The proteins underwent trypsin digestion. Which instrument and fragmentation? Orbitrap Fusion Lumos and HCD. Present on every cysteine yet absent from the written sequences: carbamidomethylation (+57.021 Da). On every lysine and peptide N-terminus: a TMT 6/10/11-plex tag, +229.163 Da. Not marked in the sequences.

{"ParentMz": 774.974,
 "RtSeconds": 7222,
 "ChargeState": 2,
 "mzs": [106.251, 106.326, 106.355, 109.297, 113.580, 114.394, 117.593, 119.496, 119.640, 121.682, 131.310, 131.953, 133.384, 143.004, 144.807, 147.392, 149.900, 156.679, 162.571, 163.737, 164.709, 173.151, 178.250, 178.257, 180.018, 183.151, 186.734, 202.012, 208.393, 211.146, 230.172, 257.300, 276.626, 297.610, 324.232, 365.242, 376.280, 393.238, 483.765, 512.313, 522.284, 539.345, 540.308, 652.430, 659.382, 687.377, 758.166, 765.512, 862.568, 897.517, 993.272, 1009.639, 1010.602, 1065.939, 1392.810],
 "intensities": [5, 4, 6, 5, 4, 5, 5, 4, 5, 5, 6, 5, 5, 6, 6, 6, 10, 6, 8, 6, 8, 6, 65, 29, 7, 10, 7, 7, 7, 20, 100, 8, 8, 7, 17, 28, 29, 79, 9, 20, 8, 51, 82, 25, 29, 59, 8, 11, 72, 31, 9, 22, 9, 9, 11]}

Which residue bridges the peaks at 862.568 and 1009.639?
The step is 147.071; phenylalanine (F) has residue mass 147.068 and matches it.

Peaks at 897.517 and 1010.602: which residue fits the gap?
A difference of 113.085 is observed; it matches leucine or isoleucine (L/I), residue mass 113.084.

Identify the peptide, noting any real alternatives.
YFFPLIYK (99%)

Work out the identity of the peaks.
PL-CO internal = 183.151; PL internal = 211.146; intact tag = 230.172; PLI internal = 324.232; a1 = 365.242; y1 = 376.280; b1 = 393.238; a2 = 512.313; y2 = 539.345; b2 = 540.308; y3 = 652.430; a3 = 659.382; b3 = 687.377; y4 = 765.512; y5 = 862.568; b5 = 897.517; y6 = 1009.639; b6 = 1010.602

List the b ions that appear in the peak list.
b1, b2, b3, b5 and b6.

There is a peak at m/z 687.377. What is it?
The ion b3 accounts for m/z 687.377: the first 3 residues (YFF), charge 1+.

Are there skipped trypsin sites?
Count: 0.

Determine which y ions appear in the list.
y1, y2, y3, y4, y5 and y6.